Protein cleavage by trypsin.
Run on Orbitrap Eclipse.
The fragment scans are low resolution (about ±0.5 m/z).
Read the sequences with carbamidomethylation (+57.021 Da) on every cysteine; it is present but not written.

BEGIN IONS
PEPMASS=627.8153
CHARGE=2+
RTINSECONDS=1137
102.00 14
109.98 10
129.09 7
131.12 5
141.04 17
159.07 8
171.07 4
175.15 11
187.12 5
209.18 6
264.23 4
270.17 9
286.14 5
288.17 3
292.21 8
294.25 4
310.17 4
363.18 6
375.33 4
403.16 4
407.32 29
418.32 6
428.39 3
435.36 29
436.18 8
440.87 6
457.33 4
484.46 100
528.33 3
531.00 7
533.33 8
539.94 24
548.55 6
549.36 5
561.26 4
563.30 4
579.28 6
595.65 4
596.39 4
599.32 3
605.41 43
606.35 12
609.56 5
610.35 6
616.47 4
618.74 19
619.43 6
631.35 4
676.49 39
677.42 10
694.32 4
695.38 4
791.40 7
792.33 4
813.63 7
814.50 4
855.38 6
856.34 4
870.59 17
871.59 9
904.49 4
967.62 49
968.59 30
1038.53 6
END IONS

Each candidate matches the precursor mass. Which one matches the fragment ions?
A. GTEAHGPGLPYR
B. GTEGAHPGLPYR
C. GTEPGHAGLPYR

C, namely GTEPGHAGLPYR. The number of matched b and y ions is 9 for A, 9 for B and 14 for C.

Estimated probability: 0.99
Peak labels: 109.98 is immonium H, 131.12 is a2, 141.04 is b2-H2O, 159.07 is b2, 175.15 is y1, 270.17 is b3-H2O, 288.17 is b3, 407.32 is y7^2, 418.32 is y3-NH3, 435.36 is y3, 436.18 is y3 isotope, 484.46 is y9^2, 539.94 is y10-H2O^2, 548.55 is y4, 561.26 is b6-H2O, 579.28 is b6, 605.41 is y5, 606.35 is y5 isotope, 618.74 is precursor-H2O^2, 676.49 is y6, 677.42 is y6 isotope, 813.63 is y7, 814.50 is y7 isotope, 870.59 is y8, 871.59 is y8 isotope, 967.62 is y9, 968.59 is y9 isotope